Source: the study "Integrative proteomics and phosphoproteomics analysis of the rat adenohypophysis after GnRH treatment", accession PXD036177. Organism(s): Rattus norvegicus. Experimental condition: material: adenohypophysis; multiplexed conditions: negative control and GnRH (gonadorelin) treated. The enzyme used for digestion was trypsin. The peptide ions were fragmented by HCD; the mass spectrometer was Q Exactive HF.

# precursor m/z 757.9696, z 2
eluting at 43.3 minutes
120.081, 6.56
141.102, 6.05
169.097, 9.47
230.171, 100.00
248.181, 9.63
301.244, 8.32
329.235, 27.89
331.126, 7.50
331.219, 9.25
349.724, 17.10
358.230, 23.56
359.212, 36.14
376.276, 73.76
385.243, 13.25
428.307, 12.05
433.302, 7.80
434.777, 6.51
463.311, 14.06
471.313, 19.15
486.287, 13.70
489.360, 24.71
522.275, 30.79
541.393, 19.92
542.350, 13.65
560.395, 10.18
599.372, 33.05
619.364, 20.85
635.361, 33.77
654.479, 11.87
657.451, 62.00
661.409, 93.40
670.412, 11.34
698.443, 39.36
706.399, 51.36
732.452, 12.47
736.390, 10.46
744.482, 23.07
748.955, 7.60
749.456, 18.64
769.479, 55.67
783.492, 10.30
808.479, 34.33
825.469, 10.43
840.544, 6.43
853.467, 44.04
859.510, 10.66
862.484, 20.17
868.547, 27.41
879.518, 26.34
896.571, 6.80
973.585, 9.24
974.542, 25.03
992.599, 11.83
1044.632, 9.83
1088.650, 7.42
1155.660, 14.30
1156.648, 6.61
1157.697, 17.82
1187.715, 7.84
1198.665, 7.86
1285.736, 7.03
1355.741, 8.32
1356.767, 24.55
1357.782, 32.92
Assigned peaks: 230.17 -> intact tag, 376.28 -> y(1)+, 358.23 -> b(1)+, 619.36 -> y(3)+, 471.31 -> b(2)+, 749.46 -> prec-NH3++, 1157.70 -> y(8)+, 542.35 -> b(3)+, 732.45 -> y(4)+, 992.60 -> b(7)-H2O+, 670.41 -> b(4)+, 783.49 -> b(5)+, 1044.63 -> y(7)+, 973.59 -> y(6)+, 748.96 -> prec-H2O++, 896.57 -> b(6)+
Plausible peptides:
  (tmt)-QLAQLINEK(tmt) 99%
Elemental formula: C62[13C]8H121N15[15N]2O19
Neutral mass: 1513.925 Da
Stretches of unproven order: N7-E8
Probable second peptide in the scan: (tmt)-EYLAFPTSK(tmt), charge 2, m/z 757.44; its peaks: 463.31 -> y(2)+, 522.28 -> b(2)+, 635.36 -> b(3)+, 661.41 -> y(4)+, 706.40 -> b(4)+, 808.48 -> y(5)+, 853.47 -> b(5)+, 879.52 -> y(6)+, 1155.66 -> y(8)+